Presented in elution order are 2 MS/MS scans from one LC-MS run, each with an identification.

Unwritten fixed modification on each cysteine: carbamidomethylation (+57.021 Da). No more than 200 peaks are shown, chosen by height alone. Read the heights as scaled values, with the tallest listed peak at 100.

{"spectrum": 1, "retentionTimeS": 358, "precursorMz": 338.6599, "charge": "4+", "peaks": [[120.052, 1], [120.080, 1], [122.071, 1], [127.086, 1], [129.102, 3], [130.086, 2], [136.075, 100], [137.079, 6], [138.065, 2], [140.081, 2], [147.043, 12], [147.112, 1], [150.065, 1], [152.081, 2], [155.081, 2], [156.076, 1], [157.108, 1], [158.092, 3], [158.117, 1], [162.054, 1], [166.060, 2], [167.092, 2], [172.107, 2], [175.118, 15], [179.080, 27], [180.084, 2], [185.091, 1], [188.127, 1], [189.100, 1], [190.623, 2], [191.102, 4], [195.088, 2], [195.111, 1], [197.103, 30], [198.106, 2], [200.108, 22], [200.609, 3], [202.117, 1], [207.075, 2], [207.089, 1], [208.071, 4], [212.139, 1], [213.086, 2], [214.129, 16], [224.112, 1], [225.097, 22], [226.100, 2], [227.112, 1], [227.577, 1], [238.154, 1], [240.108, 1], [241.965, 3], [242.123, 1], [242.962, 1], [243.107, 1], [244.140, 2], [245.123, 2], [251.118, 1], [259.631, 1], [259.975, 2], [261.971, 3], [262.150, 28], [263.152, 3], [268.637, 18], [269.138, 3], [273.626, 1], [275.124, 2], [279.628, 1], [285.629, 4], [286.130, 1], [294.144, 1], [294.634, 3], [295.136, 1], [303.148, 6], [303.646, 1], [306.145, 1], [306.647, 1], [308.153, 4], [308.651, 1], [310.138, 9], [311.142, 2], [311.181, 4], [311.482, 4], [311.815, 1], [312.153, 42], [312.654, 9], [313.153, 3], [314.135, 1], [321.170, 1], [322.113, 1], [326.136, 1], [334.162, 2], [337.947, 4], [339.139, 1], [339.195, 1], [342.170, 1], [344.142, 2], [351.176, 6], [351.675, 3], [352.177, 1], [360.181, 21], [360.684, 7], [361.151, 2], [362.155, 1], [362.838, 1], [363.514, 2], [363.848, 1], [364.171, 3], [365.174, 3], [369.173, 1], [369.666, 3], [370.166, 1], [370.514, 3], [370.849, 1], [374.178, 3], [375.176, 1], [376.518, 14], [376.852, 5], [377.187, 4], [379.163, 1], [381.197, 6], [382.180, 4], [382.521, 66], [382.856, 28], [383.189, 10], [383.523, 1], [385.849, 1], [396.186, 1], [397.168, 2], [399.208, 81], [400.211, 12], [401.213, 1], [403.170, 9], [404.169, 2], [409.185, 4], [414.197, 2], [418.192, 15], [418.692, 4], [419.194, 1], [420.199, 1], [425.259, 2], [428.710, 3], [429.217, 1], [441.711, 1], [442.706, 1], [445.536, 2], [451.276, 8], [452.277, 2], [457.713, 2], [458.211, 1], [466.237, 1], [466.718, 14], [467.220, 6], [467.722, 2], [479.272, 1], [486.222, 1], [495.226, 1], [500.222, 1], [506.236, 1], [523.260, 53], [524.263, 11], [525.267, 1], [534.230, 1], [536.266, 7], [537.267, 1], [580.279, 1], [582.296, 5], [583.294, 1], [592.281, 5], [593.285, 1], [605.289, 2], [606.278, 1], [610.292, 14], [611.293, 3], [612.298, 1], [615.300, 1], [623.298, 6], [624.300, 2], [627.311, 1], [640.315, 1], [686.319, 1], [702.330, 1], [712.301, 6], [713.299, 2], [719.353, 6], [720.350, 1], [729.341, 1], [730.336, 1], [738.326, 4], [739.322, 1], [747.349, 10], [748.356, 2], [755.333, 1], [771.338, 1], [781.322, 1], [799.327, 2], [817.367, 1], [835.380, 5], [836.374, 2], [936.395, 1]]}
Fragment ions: {"175.118": "y1+", "262.150": "y2+", "399.208": "y3+", "200.108": "y3++", "536.266": "y4+", "268.637": "y4++", "623.298": "y5+", "312.153": "y5++", "738.326": "y6+", "369.666": "y6++", "835.380": "y7+", "418.192": "y7++", "466.718": "y8++", "311.482": "y8+++", "363.514": "y9+++", "382.521": "y10+++", "207.075": "b1+", "157.108": "y1-H2O+", "158.092": "y1-NH3+", "244.140": "y2-H2O+", "245.123": "y2-NH3+", "381.197": "y3-H2O+", "382.180": "y3-NH3+", "191.102": "y3-H2O++", "259.631": "y4-H2O++", "605.289": "y5-H2O+", "606.278": "y5-NH3+", "303.148": "y5-H2O++", "361.151": "y6-NH3++", "817.367": "y7-H2O+", "409.185": "y7-H2O++", "457.713": "y8-H2O++", "403.170": "b3-NH3+", "500.222": "b4-NH3+", "712.301": "b6-NH3+", "799.327": "b7-NH3+", "936.395": "b8-NH3+", "179.080": "a1+", "185.091": "int PD-CO", "195.111": "int PP", "197.103": "int SH-CO", "213.086": "int PD", "214.129": "int GR", "225.097": "int SH", "275.124": "int HH", "310.138": "int PPD", "311.181": "int GRP", "362.155": "int SHH", "397.168": "int PPDS", "466.237": "int RPPD", "534.230": "int PPDSH", "136.075": "Imm-Y", "137.079": "Imm-Y isotope", "180.084": "a1+ isotope", "198.106": "int SH-CO isotope", "200.609": "y3++ isotope", "226.100": "int SH isotope", "263.152": "y2+ isotope", "269.138": "y4++ isotope", "311.142": "int PPD isotope", "311.815": "y8+++ isotope", "312.654": "y5++ isotope", "313.153": "y5++ 2nd isotope", "363.848": "y9+++ isotope", "370.166": "y6++ isotope", "382.856": "y10+++ isotope", "383.189": "y10+++ 2nd isotope", "383.523": "y10+++ 3rd isotope", "400.211": "y3+ isotope", "401.213": "y3+ 2nd isotope", "418.692": "y7++ isotope", "419.194": "y7++ 2nd isotope", "458.211": "y8-H2O++ isotope", "467.220": "y8++ isotope", "467.722": "y8++ 2nd isotope", "537.267": "y4+ isotope", "624.300": "y5+ isotope", "713.299": "b6-NH3+ isotope"}
Sequence: [Carbamyl]-YGRPPDSHHSR (prob. 99%)
From protein: Serine/arginine-rich splicing factor 2 (SRSF2, Q01130) | Neutral mass: 1350.610 Da

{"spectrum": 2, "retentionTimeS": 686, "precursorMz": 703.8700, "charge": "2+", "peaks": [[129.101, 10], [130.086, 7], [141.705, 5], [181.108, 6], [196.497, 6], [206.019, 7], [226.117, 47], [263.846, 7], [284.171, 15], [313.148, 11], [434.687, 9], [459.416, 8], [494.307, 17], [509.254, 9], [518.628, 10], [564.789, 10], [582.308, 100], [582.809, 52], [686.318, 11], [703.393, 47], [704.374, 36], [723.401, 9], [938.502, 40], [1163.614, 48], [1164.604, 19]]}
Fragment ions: {"284.171": "y2+", "494.307": "y4+", "938.502": "y8+", "1163.614": "y10+", "582.308": "y10++", "129.101": "y1-H2O+", "130.086": "y1-NH3+", "226.117": "b2-H2O+", "313.148": "int PQS", "582.809": "y10++ isotope"}
Sequence: [Carbamyl]-TVPQSQTQPLHK (prob. 90%)
From protein: RNA-binding protein 33 (RBM33, Q96EV2) | Neutral mass: 1405.725 Da

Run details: Taxon: Homo sapiens. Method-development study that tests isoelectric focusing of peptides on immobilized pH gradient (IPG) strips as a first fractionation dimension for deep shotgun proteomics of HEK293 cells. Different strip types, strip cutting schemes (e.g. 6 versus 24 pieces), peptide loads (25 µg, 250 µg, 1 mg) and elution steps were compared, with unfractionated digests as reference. Experimental condition: run type: fraction series; strain: HEK293; material: cells; dose: 1 mg peptide; fraction: 06. The digestion used trypsin. Precursor fragmentation: HCD.